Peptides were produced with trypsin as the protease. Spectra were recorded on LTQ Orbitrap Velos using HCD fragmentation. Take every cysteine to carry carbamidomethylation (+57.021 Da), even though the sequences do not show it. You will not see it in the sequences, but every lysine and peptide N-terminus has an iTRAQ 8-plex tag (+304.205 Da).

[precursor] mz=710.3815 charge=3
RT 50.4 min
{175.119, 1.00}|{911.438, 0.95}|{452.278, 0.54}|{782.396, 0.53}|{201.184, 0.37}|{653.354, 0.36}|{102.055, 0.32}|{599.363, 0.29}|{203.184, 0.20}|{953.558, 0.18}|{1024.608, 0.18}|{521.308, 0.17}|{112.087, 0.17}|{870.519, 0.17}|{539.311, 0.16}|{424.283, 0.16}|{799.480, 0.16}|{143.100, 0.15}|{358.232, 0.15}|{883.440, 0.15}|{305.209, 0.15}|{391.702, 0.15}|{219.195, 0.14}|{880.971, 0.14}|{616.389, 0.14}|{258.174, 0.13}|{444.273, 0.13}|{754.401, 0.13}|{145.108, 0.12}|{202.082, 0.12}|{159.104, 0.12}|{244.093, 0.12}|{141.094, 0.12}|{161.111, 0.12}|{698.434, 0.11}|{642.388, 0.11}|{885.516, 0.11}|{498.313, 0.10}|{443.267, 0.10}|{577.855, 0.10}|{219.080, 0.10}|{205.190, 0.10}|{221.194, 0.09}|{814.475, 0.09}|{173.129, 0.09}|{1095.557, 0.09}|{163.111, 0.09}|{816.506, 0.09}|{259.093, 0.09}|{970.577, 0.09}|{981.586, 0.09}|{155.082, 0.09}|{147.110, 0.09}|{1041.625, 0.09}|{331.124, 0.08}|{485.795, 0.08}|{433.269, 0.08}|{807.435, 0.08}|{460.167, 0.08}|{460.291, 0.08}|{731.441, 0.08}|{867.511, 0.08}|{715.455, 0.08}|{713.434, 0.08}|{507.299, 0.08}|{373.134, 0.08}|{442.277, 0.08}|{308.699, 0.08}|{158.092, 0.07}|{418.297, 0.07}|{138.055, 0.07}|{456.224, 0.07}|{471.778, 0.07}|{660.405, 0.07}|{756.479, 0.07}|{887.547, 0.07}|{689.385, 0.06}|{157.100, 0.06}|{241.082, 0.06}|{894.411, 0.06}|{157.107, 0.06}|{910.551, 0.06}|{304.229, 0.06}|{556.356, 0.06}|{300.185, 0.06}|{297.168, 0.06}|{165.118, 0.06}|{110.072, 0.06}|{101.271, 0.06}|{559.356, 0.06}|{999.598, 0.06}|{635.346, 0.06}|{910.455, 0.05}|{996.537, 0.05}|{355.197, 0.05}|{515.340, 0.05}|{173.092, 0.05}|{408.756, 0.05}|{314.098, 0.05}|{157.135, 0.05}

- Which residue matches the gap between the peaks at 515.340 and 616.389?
  Here the gap is 101.049, a match for threonine (T) with its residue mass of 101.048.

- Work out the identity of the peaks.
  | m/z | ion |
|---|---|
| 175.12 | y1 +R |
| 515.34 | y4 +ALR |
| 258.17 | y4^2 |
| 616.39 | y5 +T |
| 308.70 | y5^2 |
| 715.46 | y6 +V |
| 358.23 | y6^2 |
| 816.51 | y7 +T |
| 408.76 | y7^2 |
| 887.55 | y8 +A |
| 444.27 | y8^2 |
| 452.28 | b1 +F |
| 539.31 | b2 +S |
| 653.35 | b3 +N |
| 782.40 | b4 +E |
| 911.44 | b5 +E |
| 1095.56 | b7 +IA |
| 157.11 | y1-H2O |
| 158.09 | y1-NH3 |
| 498.31 | y4-NH3 |
| 599.36 | y5-NH3 |
| 300.19 | y5-NH3^2 |
| 698.43 | y6-NH3 |
| 799.48 | y7-NH3 |
| 870.52 | y8-NH3 |
| 970.58 | y9-CH4SO |
| 1041.63 | y10-CH4SO |
| 635.35 | b3-H2O |
| 894.41 | b5-NH3 |
| 424.28 | a1 |
| 754.40 | a4 |
| 883.44 | a5 |
| 155.08 | int AT-H2O |
| 173.09 | int AT |
| 202.08 | int SN |
| 219.08 | int AM(ox) |
| 241.08 | int EE-H2O |
| 244.09 | int NE |
| 259.09 | int EE |
| 331.12 | int SNE |
| 373.13 | int NEE |
| 442.28 | int TALR |
| 460.17 | int SNEE |
| 102.06 | imm. E |
| 112.09 | imm. R-NH3 |
| 305.21 | cleaved tag |

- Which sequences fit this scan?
  FSNEEIAM(ox)ATVTALRR (0.99)